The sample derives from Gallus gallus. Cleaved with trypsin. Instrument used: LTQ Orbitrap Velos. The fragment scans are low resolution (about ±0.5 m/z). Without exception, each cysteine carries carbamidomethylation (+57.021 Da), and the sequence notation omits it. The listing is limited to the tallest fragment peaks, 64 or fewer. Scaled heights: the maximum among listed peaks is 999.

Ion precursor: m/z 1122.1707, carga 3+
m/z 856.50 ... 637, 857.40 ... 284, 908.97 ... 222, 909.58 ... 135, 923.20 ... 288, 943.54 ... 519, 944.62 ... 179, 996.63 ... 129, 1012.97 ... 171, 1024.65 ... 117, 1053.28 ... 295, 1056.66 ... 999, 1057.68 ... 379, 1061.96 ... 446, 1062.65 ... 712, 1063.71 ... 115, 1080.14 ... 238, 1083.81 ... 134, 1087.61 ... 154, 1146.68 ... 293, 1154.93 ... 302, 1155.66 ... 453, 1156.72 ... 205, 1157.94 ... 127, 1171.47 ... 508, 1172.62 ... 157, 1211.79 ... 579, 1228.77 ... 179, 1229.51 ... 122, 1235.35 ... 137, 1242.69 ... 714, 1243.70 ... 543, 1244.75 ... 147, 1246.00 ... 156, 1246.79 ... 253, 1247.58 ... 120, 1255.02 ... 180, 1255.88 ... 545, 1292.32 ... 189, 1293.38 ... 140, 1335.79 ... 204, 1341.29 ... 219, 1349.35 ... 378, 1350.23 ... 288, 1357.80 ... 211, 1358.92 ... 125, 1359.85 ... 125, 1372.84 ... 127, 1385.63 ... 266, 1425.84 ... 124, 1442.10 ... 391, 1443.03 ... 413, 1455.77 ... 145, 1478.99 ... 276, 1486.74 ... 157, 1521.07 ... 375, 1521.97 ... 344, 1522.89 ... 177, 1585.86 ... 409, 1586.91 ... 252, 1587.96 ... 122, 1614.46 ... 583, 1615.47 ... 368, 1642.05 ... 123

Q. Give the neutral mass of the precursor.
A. Subtract 1.00728 from the m/z and multiply the result by 3: 3363.490 Da.

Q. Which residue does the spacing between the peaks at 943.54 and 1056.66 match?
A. gap=113.12; residue=leucine or isoleucine (L/I); residue mass=113.08

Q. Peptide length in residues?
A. 29 residues.

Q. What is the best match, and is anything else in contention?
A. HGESAWNLENRFCGWYDADLSPAGQQEAR, probability 0.99

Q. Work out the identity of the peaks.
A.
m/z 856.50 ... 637 [y8], 857.40 ... 284 [y8 isotope], 908.97 ... 222 [none], 909.58 ... 135 [none], 923.20 ... 288 [b15^2], 943.54 ... 519 [y9], 944.62 ... 179 [y9 isotope], 996.63 ... 129 [none], 1012.97 ... 171 [none], 1024.65 ... 117 [b9], 1053.28 ... 295 [none], 1056.66 ... 999 [y10], 1057.68 ... 379 [y10 isotope], 1061.96 ... 446 [b17^2], 1062.65 ... 712 [none], 1063.71 ... 115 [none], 1080.14 ... 238 [none], 1083.81 ... 134 [none], 1087.61 ... 154 [none], 1146.68 ... 293 [none], 1154.93 ... 302 [b19^2], 1155.66 ... 453 [none], 1156.72 ... 205 [none], 1157.94 ... 127 [none], 1171.47 ... 508 [y20^2 or y11], 1172.62 ... 157 [none], 1211.79 ... 579 [b20^2], 1228.77 ... 179 [none], 1229.51 ... 122 [none], 1235.35 ... 137 [none], 1242.69 ... 714 [y12], 1243.70 ... 543 [y12 isotope], 1244.75 ... 147 [none], 1246.00 ... 156 [none], 1246.79 ... 253 [none], 1247.58 ... 120 [none], 1255.02 ... 180 [b21^2], 1255.88 ... 545 [none], 1292.32 ... 189 [y22^2], 1293.38 ... 140 [none], 1335.79 ... 204 [none], 1341.29 ... 219 [none], 1349.35 ... 378 [y23^2], 1350.23 ... 288 [none], 1357.80 ... 211 [y13], 1358.92 ... 125 [y13 isotope], 1359.85 ... 125 [none], 1372.84 ... 127 [none], 1385.63 ... 266 [none], 1425.84 ... 124 [none], 1442.10 ... 391 [y24^2], 1443.03 ... 413 [none], 1455.77 ... 145 [none], 1478.99 ... 276 [none], 1486.74 ... 157 [b26-H2O^2], 1521.07 ... 375 [y26^2], 1521.97 ... 344 [none], 1522.89 ... 177 [none], 1585.86 ... 409 [y27^2], 1586.91 ... 252 [none], 1587.96 ... 122 [none], 1614.46 ... 583 [y28^2], 1615.47 ... 368 [none], 1642.05 ... 123 [none]

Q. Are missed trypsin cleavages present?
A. The chain stayed uncut after R11, which makes 1.

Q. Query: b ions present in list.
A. b9, b15, b17, b19, b20 and b21.

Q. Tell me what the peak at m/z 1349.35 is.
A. The signal at m/z 1349.35 corresponds to y23^2, namely the last 23 residues (NLENRFCGWYDADLSPAGQQEAR), charge 2+.